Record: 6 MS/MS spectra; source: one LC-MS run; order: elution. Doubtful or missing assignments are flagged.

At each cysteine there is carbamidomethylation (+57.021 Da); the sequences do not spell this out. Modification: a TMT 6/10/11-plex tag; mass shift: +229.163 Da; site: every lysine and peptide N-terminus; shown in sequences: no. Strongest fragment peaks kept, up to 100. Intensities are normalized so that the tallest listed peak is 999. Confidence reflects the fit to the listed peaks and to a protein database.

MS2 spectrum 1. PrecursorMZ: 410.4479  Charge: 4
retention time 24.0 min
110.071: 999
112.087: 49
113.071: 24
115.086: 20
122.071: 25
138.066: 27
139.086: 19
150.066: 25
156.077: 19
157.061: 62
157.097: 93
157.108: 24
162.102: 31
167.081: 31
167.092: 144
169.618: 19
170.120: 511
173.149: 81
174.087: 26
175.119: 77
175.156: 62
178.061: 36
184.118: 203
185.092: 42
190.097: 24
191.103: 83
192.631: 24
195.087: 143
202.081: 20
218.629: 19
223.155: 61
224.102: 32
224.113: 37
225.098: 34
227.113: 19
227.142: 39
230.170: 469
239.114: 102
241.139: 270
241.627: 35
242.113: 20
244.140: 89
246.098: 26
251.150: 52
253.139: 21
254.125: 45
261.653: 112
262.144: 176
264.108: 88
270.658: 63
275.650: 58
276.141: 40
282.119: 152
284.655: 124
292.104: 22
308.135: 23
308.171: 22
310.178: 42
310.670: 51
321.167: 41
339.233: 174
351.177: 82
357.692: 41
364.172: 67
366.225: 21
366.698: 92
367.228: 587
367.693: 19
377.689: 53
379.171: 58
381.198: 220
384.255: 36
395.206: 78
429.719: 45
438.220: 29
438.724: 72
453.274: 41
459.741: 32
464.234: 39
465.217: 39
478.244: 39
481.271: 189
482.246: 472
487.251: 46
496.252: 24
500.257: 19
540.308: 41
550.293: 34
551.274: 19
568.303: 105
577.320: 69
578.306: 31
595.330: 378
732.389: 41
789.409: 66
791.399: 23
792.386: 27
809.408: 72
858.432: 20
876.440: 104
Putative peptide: HNSPSGHLTHS(ph)R
ID confidence: near certain
Alternative assignments: none in contention
Species: Homo sapiens | Residues the ladder does not order: P4-G6, H7-S11
Marked peaks: 110.071 (Imm-H), 112.087 (Imm-R-NH3), 157.097 (int(SP-CO)), 157.108 (y1-H2O+), 167.081 (int(SP-H2O)), 167.092 (int(GH-CO)), 174.087 (int(NS-CO)), 175.119 (y1+), 184.118 (b1++), 185.092 (int(SP)), 191.103 (y3-H3PO4++), 195.087 (int(GH)), 202.081 (int(NS)), 223.155 (int(HL-CO)), 224.102 (int(PSG-H2O)), 230.170 (cleaved tag), 239.114 (int(TH)), 241.139 (b2++), 241.627 (y4-H3PO4++), 242.113 (int(PSG)), 244.140 (y2-H3PO4+), 251.150 (int(HL)), 264.108 (int(SGH-H2O)), 275.650 (b3-H2O++), 276.141 (b3-NH3++), 282.119 (int(SGH)), 284.655 (b3++), 308.171 (int(GHL)), 339.233 (a1+), 366.698 (y6-H3PO4++), 367.228 (b1+), 367.693 (b5-H2O++), 379.171 (int(PSGH)), 381.198 (y3-H3PO4+), 395.206 (y7-H3PO4++), 438.724 (y8-H3PO4++), 453.274 (a2+), 481.271 (b2+), 482.246 (y4-H3PO4+), 487.251 (y9-H3PO4++), 540.308 (a3+), 550.293 (b3-H2O+), 551.274 (b3-NH3+), 568.303 (b3+), 595.330 (y5-H3PO4+), 732.389 (y6-H3PO4+), 789.409 (y7-H3PO4+), 791.399 (b6-H2O+), 792.386 (b6-NH3+), 809.408 (b6+), 876.440 (y8-H3PO4+)

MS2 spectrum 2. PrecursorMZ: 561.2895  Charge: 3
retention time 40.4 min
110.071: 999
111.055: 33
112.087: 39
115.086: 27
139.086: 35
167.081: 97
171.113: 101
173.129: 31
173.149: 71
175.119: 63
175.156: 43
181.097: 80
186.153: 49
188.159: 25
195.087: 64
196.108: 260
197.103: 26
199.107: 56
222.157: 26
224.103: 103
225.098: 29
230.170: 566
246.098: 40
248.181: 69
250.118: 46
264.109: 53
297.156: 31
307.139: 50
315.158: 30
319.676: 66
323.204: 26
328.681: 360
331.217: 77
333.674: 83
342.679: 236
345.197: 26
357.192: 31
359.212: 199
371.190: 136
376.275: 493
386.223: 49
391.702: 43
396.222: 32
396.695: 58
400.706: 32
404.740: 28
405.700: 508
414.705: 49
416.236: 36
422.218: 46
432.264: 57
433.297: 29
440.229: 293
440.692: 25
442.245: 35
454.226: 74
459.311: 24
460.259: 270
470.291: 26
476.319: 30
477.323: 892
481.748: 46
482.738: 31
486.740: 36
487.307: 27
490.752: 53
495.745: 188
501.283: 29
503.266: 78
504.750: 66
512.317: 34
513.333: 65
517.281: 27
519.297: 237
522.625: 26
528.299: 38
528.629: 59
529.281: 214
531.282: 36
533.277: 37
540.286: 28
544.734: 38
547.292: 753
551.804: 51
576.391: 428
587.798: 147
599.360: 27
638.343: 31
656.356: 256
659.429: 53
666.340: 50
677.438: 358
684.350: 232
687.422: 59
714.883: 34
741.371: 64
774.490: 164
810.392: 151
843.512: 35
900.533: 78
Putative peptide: ETSHGS(ph)PTVTK
ID confidence: near certain
Alternative assignments: none in contention
Species: Homo sapiens | Residues the ladder does not order: none
Marked peaks: 110.071 (Imm-H), 171.113 (int(PT-CO)), 181.097 (int(PT-H2O)), 195.087 (int(HG)), 197.103 (int(SH-CO)), 199.107 (int(PT)), 225.098 (int(SH)), 230.170 (cleaved tag), 331.217 (a1+), 333.674 (b4-H2O++), 342.679 (b4++), 359.212 (b1+), 371.190 (b5++), 376.275 (y1+), 405.700 (b6-H3PO4++), 432.264 (a2+), 442.245 (b2-H2O+), 454.226 (b7-H3PO4++), 459.311 (y2-H2O+), 460.259 (b2+), 477.323 (y2+), 490.752 (y7-H2O++), 504.750 (b8-H3PO4++), 519.297 (a3+), 528.629 (precursor-H3PO4+++), 529.281 (b3-H2O+), 544.734 (b8-H2O++), 547.292 (b3+), 576.391 (y3+), 656.356 (a4+), 659.429 (y4-H2O+), 666.340 (b4-H2O+), 677.438 (y4+), 684.350 (b4+), 741.371 (b5+), 774.490 (y5+), 810.392 (b6-H3PO4+), 843.512 (y6-H3PO4+), 900.533 (y7-H3PO4+)

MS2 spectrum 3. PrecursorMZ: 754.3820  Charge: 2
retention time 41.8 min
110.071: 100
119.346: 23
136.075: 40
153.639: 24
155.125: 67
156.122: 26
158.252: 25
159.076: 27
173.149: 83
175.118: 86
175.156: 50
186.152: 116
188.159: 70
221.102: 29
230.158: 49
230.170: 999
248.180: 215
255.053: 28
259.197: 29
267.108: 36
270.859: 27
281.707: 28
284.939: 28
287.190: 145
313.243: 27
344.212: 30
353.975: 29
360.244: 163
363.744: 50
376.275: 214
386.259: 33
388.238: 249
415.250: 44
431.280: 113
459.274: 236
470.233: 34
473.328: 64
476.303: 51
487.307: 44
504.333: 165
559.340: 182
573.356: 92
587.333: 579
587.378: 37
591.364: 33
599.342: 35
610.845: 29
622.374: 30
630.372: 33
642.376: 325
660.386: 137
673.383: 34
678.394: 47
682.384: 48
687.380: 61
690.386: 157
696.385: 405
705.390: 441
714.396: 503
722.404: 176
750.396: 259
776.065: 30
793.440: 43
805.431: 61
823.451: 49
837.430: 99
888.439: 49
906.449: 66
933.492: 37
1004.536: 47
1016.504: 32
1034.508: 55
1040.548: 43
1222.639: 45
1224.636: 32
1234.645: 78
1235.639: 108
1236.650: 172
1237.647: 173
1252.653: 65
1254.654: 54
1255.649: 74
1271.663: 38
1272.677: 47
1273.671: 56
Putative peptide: GTAQYSS(ph)QK
ID confidence: very likely
Alternative assignments: GTAQYS(ph)SQK (long shot)
Same sequence; the site is what is uncertain.
Species: Homo sapiens | Residues the ladder does not order: none
Marked peaks, taking the likeliest candidate: 136.075 (Imm-Y), 230.170 (cleaved tag), 259.197 (a1+), 287.190 (b1+), 360.244 (a2+), 376.275 (y1+), 388.238 (b2+), 431.280 (a3+), 459.274 (b3+), 487.307 (y2-NH3+), 504.333 (y2+), 559.340 (a4+), 573.356 (y3-H3PO4+), 587.333 (b4+), 660.386 (y4-H3PO4+), 705.390 (precursor-H3PO4++), 722.404 (a5+), 750.396 (b5+), 823.451 (y5-H3PO4+), 837.430 (b6+), 906.449 (b7-H3PO4+), 1034.508 (b8-H3PO4+)

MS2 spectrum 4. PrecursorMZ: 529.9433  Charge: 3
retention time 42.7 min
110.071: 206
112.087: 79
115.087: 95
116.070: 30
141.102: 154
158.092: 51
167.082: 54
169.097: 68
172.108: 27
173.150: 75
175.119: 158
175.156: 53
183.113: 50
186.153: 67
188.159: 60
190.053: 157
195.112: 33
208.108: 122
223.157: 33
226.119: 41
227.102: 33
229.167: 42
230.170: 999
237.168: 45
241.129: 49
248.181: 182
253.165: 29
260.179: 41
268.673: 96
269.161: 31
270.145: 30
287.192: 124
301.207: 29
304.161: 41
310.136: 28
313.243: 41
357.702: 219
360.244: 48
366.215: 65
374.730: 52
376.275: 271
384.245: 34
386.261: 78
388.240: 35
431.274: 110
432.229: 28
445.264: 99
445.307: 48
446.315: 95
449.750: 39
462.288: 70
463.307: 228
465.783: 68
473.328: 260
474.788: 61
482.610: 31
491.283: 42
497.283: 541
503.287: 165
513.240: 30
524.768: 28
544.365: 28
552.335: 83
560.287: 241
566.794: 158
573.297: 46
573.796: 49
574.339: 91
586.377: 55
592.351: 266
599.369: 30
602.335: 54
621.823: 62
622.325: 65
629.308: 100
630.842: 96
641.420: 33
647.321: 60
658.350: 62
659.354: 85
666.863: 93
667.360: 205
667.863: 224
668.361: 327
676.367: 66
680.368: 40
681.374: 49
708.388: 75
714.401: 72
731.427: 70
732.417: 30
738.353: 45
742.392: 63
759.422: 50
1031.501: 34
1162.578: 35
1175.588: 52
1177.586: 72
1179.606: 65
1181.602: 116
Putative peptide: GTGDS(ph)LRESK
ID confidence: near certain
Alternative assignments: none in contention
Species: Homo sapiens | Residues the ladder does not order: none
Marked peaks: 112.087 (Imm-R-NH3), 230.170 (cleaved tag), 287.192 (b1+), 360.244 (a2+), 366.215 (y4-NH3++), 374.730 (y4++), 376.275 (y1+), 388.240 (b2+), 431.274 (y5++), 445.264 (b3+), 449.750 (b7-H3PO4++), 463.307 (y2+), 465.783 (y6-H3PO4++), 497.283 (precursor-H3PO4+++), 560.287 (b4+), 574.339 (y3-H2O+), 592.351 (y3+), 602.335 (y9-H3PO4++), 629.308 (b5-H3PO4+), 731.427 (y4-NH3+), 742.392 (b6-H3PO4+)

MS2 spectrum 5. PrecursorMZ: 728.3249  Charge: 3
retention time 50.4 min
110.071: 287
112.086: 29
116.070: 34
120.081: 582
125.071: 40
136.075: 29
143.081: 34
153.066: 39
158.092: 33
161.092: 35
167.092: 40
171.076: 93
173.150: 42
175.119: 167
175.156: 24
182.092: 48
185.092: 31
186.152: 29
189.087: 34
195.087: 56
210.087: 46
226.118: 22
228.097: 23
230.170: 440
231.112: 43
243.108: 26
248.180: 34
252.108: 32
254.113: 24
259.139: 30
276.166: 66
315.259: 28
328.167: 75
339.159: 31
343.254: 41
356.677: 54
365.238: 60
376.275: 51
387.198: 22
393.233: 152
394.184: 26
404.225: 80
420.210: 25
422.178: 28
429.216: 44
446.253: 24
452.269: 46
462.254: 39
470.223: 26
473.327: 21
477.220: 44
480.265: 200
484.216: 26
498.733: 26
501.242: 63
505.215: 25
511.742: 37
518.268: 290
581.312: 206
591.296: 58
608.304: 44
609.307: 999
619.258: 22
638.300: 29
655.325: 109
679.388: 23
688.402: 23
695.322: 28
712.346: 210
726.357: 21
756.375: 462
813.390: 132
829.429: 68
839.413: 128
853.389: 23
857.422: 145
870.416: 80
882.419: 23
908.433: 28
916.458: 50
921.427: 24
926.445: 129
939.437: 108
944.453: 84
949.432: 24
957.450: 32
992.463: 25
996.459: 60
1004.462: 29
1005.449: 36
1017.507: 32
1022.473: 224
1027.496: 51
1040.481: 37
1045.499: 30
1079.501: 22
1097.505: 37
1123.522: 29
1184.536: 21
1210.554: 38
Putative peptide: YSEFTSTTS(ph)GTGHNQTR
ID confidence: likely
Alternative assignments: YSEFTSTT(ph)SGTGHNQTR (long shot)
Same sequence; the site is what is uncertain.
Species: Homo sapiens
Marked peaks, taking the likeliest candidate: 110.071 (Imm-H), 112.086 (Imm-R-NH3), 120.081 (Imm-F), 136.075 (Imm-Y), 158.092 (y1-NH3+), 161.092 (int(TS-CO)), 167.092 (int(GH-CO)), 171.076 (int(TS-H2O)), 175.119 (y1+), 189.087 (int(TS)), 195.087 (int(GH)), 230.170 (cleaved tag), 243.108 (int(NQ)), 252.108 (int(HN)), 259.139 (y2-NH3+), 276.166 (y2+), 328.167 (y5++), 356.677 (y6++), 365.238 (a1+), 387.198 (y3-NH3+), 393.233 (b1+), 404.225 (y3+), 452.269 (a2+), 462.254 (b2-H2O+), 470.223 (y9-H3PO4++), 480.265 (b2+), 501.242 (y4-NH3+), 518.268 (y4+), 581.312 (a3+), 591.296 (b3-H2O+), 609.307 (b3+), 638.300 (y5-NH3+), 655.325 (y5+), 695.322 (y6-NH3+), 712.346 (y6+), 756.375 (b4+), 813.390 (y7+), 829.429 (a5+), 839.413 (b5-H2O+), 853.389 (y8-NH3+), 857.422 (b5+), 870.416 (y8+), 916.458 (a6+), 926.445 (b6-H2O+), 939.437 (y9-H3PO4+), 944.453 (b6+), 1017.507 (a7+), 1027.496 (b7-H2O+), 1040.481 (y10-H3PO4+), 1045.499 (b7+)

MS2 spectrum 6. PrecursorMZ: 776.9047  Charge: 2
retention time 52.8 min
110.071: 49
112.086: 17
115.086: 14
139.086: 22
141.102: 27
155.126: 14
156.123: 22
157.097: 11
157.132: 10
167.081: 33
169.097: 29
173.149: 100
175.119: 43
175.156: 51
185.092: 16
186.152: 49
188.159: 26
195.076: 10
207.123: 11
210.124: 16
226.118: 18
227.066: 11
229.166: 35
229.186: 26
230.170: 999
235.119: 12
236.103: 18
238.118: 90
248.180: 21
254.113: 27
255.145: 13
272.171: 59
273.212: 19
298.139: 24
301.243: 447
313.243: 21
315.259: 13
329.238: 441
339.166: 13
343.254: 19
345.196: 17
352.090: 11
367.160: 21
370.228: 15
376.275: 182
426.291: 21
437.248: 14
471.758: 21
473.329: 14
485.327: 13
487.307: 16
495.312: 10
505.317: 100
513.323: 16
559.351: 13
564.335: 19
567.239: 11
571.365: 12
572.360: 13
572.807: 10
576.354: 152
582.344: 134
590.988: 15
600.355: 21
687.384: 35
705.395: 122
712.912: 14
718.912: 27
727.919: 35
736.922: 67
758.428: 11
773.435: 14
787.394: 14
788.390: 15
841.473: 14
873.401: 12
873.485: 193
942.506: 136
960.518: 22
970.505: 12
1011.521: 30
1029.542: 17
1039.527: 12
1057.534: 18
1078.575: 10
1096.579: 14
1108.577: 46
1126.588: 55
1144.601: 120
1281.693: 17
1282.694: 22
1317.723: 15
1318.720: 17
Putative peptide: VPSS(ph)PAEAEK
ID confidence: near certain
Alternative assignments: none in contention
Species: Homo sapiens | Residues the ladder does not order: P5-A6
Marked peaks: 141.102 (int(PA-CO)), 157.097 (int(PS-CO)), 167.081 (int(PS-H2O)), 169.097 (int(PA)), 185.092 (int(PS)), 230.170 (cleaved tag), 298.139 (int(PAE)), 301.243 (a1+), 329.238 (b1+), 352.090 (int(PSS(ph))), 376.275 (y1+), 426.291 (b2+), 437.248 (y6++), 471.758 (y7-H3PO4++), 485.327 (a3+), 487.307 (y2-H2O+), 495.312 (b3-H2O+), 505.317 (y2+), 513.323 (b3+), 576.354 (y3+), 582.344 (b4-H3PO4+), 687.384 (y4-H2O+), 705.395 (y4+), 727.919 (precursor-H3PO4++), 758.428 (y5-H2O+), 873.485 (y6+), 942.506 (y7-H3PO4+), 1029.542 (y8-H3PO4+), 1126.588 (y9-H3PO4+)

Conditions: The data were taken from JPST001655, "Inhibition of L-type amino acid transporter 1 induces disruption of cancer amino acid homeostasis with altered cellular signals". Source species: Homo sapiens. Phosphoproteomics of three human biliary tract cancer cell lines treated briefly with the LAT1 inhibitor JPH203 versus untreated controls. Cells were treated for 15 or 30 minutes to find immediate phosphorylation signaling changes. Sample conditions: material: biliary tract cancer cells; strain: KKU-100; time: 15 min; extract: Fe(III)-IMAC phosphopeptide enrichment. The peptides come from proteins digested with trypsin. The instrument was Q Exactive.